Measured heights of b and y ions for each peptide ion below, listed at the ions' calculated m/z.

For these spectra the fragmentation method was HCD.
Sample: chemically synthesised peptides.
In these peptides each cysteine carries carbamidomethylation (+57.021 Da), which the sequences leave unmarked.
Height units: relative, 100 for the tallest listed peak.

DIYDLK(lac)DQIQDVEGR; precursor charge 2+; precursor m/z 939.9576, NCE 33
pic 1059.506 intensité 100 = y9
pic 229.118 intensité 90 = b2
pic 1259.623 intensité 81 = y10
pic 175.119 intensité 62 = y1
pic 703.337 intensité 55 = y6
pic 460.251 intensité 49 = y4
pic 944.480 intensité 47 = y8
pic 507.209 intensité 45 = b4
pic 816.421 intensité 41 = y7
pic 232.140 intensité 41 = y2
pic 575.278 intensité 35 = y5
pic 361.183 intensité 35 = y3
pic 1487.734 intensité 31 = y12
pic 1372.707 intensité 21 = y11
pic 392.182 intensité 16 = b3
pic 1063.494 intensité 9 = b8

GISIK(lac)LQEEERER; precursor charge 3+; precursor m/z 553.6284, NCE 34
pic 744.886 intensité 100 = y11++
pic 644.828 intensité 56 = y9++
pic 544.770 intensité 24 = y8++
pic 701.370 intensité 16 = y10++
pic 175.119 intensité 13 = y1
pic 171.113 intensité 11 = b2
pic 488.228 intensité 9 = y7++
pic 258.145 intensité 8 = b3
pic 295.156 intensité 3 = y4++
pic 304.162 intensité 3 = y2
pic 460.263 intensité 2 = y3
pic 359.678 intensité 2 = y5++
pic 718.348 intensité 2 = y5
pic 589.305 intensité 2 = y4
pic 975.449 intensité 2 = y7
pic 1088.533 intensité 2 = y8
pic 424.199 intensité 2 = y6++
pic 230.635 intensité 1 = y3++

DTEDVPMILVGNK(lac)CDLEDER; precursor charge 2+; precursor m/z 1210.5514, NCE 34
pic 461.151 intensité 100 = b4
pic 304.162 intensité 87 = y2
pic 217.082 intensité 41 = b2
pic 661.315 intensité 39 = y5
pic 346.124 intensité 28 = b3
pic 1307.553 intensité 25 = y10
pic 175.119 intensité 24 = y1
pic 560.220 intensité 22 = b5
pic 419.188 intensité 18 = y3
pic 776.342 intensité 14 = y6
pic 548.231 intensité 10 = y4
pic 1014.481 intensité 8 = b9
pic 901.397 intensité 7 = b8
pic 788.313 intensité 3 = b7
pic 657.273 intensité 3 = b6

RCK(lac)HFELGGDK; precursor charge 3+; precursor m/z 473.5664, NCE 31
pic 147.113 intensité 100 = y1
pic 489.267 intensité 27 = y5
pic 550.769 intensité 23 = b8++
pic 376.183 intensité 18 = y4
pic 765.378 intensité 16 = y7
pic 319.161 intensité 15 = y3
pic 618.309 intensité 12 = y6
pic 262.140 intensité 12 = y2
pic 465.716 intensité 10 = b6++
pic 245.137 intensité 9 = y5++
pic 579.280 intensité 6 = b9++
pic 383.193 intensité 4 = y7++
pic 902.437 intensité 3 = y8

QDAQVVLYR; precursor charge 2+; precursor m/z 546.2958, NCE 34
pic 550.335 intensité 100 = y4
pic 649.403 intensité 87 = y5
pic 848.499 intensité 64 = y7
pic 451.266 intensité 57 = y3
pic 175.119 intensité 52 = y1
pic 777.462 intensité 34 = y6
pic 315.130 intensité 30 = b3
pic 338.182 intensité 29 = y2
pic 963.526 intensité 25 = y8
pic 244.093 intensité 21 = b2
pic 443.188 intensité 3 = b4
pic 542.257 intensité 2 = b5

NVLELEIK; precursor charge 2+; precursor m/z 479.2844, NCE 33
pic 744.450 intensité 100 = y6
pic 631.366 intensité 62 = y5
pic 502.324 intensité 42 = y4
pic 214.119 intensité 41 = b2
pic 389.239 intensité 31 = y3
pic 843.519 intensité 20 = y7
pic 147.113 intensité 15 = y1
pic 327.203 intensité 8 = b3
pic 456.245 intensité 7 = b4
pic 372.729 intensité 3 = y6++

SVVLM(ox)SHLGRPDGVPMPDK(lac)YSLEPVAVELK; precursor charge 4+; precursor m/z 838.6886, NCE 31
pic 755.466 intensité 100 = y7
pic 884.509 intensité 43 = y8
pic 1053.030 intensité 34 = b19++
pic 1084.625 intensité 32 = y10
pic 559.345 intensité 31 = y5
pic 997.593 intensité 30 = y9
pic 732.885 intensité 29 = b14++
pic 846.932 intensité 26 = b16++
pic 378.237 intensité 23 = y7++
pic 1022.537 intensité 21 = y18++
pic 187.108 intensité 21 = b2
pic 781.411 intensité 20 = b15++
pic 830.446 intensité 18 = y14++
pic 147.113 intensité 18 = y1
pic 389.239 intensité 14 = y3
pic 1247.688 intensité 13 = y11
pic 952.971 intensité 13 = b18++
pic 1096.593 intensité 13 = b10
pic 260.197 intensité 12 = y2
pic 1134.561 intensité 12 = b20++
pic 907.142 intensité 9 = y24+++
pic 286.176 intensité 9 = b3
pic 654.840 intensité 9 = b12++
pic 1464.763 intensité 8 = b14
pic 546.296 intensité 7 = b5
pic 633.328 intensité 6 = b6
pic 770.387 intensité 6 = b7
pic 488.308 intensité 5 = y4
pic 936.153 intensité 5 = y25+++
pic 1308.673 intensité 5 = b12
pic 781.919 intensité 4 = y13++
pic 823.761 intensité 3 = y22+++
pic 1447.804 intensité 3 = y12
pic 994.026 intensité 2 = y17++
pic 597.327 intensité 2 = b11++
pic 399.260 intensité 2 = b4
pic 658.413 intensité 2 = y6
pic 1659.884 intensité 2 = y14
pic 944.492 intensité 2 = y16++
pic 1692.856 intensité 2 = b16
pic 724.406 intensité 1 = y12++
pic 1128.577 intensité 1 = y20++
pic 624.348 intensité 1 = y11++

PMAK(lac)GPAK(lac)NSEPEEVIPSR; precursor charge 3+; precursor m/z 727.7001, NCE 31
pic 926.494 intensité 100 = y8
pic 359.204 intensité 59 = y3
pic 463.751 intensité 37 = y8++
pic 472.288 intensité 28 = y4
pic 700.399 intensité 24 = y6
pic 500.254 intensité 21 = b4
pic 725.365 intensité 19 = b7
pic 571.356 intensité 17 = y5
pic 925.481 intensité 16 = b8
pic 175.119 intensité 15 = y1
pic 829.441 intensité 12 = y7
pic 557.275 intensité 12 = b5
pic 300.138 intensité 12 = b3
pic 563.782 intensité 9 = b10++
pic 1255.599 intensité 9 = b11
pic 463.244 intensité 9 = b8++
pic 1142.569 intensité 8 = y10
pic 229.101 intensité 8 = b2
pic 1055.537 intensité 6 = y9
pic 1256.612 intensité 6 = y11
pic 1039.524 intensité 5 = b9
pic 654.328 intensité 3 = b6
pic 262.151 intensité 3 = y2
pic 628.303 intensité 2 = b11++
pic 327.668 intensité 2 = b6++
pic 180.106 intensité 2 = y3++
pic 528.272 intensité 2 = y9++
pic 764.386 intensité 1 = y13++
pic 1126.556 intensité 1 = b10
pic 1481.694 intensité 1 = b13
pic 520.266 intensité 1 = b9++
pic 805.872 intensité 1 = b14++
pic 1042.520 intensité 1 = y18++
pic 363.186 intensité 1 = b7++
pic 1709.805 intensité 1 = b15
pic 628.810 intensité 1 = y11++
pic 286.182 intensité 1 = y5++
pic 415.224 intensité 1 = y7++

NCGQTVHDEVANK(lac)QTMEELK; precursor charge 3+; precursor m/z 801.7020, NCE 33
pic 750.370 intensité 100 = y6
pic 332.102 intensité 70 = b3
pic 878.429 intensité 69 = y7
pic 1263.625 intensité 55 = y10
pic 260.197 intensité 52 = y2
pic 147.113 intensité 48 = y1
pic 649.323 intensité 41 = y5
pic 1078.545 intensité 41 = y8
pic 1192.588 intensité 38 = y9
pic 1065.013 intensité 36 = y18++
pic 518.282 intensité 35 = y4
pic 872.415 intensité 34 = y14++
pic 1362.693 intensité 18 = y11
pic 389.239 intensité 15 = y3
pic 1140.474 intensité 13 = b10

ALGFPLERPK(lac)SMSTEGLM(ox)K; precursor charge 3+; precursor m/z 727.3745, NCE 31
pic 185.128 intensité 100 = b2
pic 896.453 intensité 98 = y15++
pic 242.150 intensité 90 = b3
pic 998.498 intensité 33 = y17++
pic 791.384 intensité 17 = y13++
pic 147.113 intensité 16 = y1
pic 294.148 intensité 14 = y2
pic 464.254 intensité 11 = y4
pic 694.344 intensité 11 = y6
pic 389.218 intensité 7 = b4
pic 407.232 intensité 7 = y3
pic 726.863 intensité 7 = y12++
pic 781.376 intensité 6 = y7
pic 887.446 intensité 6 = b16++
pic 969.987 intensité 5 = y16++
pic 1268.700 intensité 4 = b11
pic 847.926 intensité 2 = y14++
pic 700.374 intensité 2 = b12++
pic 593.296 intensité 1 = y5
pic 1581.761 intensité 1 = y13
pic 486.271 intensité 1 = b5
pic 648.812 intensité 1 = y11++

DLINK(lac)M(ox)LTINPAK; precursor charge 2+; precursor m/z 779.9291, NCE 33
pic 229.118 intensité 100 = b2
pic 315.203 intensité 96 = y3
pic 429.246 intensité 70 = y4
pic 756.461 intensité 50 = y7
pic 903.497 intensité 48 = y8
pic 643.377 intensité 39 = y6
pic 1217.656 intensité 35 = y10
pic 147.113 intensité 32 = y1
pic 656.361 intensité 25 = b5
pic 1103.613 intensité 24 = y9
pic 542.330 intensité 18 = y5
pic 218.150 intensité 15 = y2
pic 342.202 intensité 14 = b3
pic 456.245 intensité 12 = b4
pic 552.310 intensité 12 = y9++
pic 803.397 intensité 8 = b6
pic 1330.740 intensité 7 = y11
pic 609.332 intensité 6 = y10++
pic 1341.708 intensité 5 = b11
pic 916.481 intensité 4 = b7

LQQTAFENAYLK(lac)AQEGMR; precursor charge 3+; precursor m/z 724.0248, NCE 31
pic 691.319 intensité 100 = y6
pic 891.435 intensité 67 = y7
pic 1004.519 intensité 57 = y8
pic 175.119 intensité 40 = y1
pic 242.150 intensité 37 = b2
pic 620.282 intensité 35 = y5
pic 363.181 intensité 28 = y3
pic 492.223 intensité 26 = y4
pic 542.293 intensité 21 = b5
pic 1167.583 intensité 19 = y9
pic 1003.484 intensité 18 = b9
pic 446.221 intensité 18 = y7++
pic 471.256 intensité 13 = b4
pic 306.159 intensité 12 = y2
pic 932.447 intensité 12 = b8
pic 502.763 intensité 11 = y8++
pic 818.404 intensité 10 = b7
pic 370.208 intensité 9 = b3
pic 904.447 intensité 6 = b15++
pic 1238.620 intensité 3 = y10
pic 310.645 intensité 3 = y5++
pic 850.409 intensité 2 = y14++
pic 1352.663 intensité 1 = y11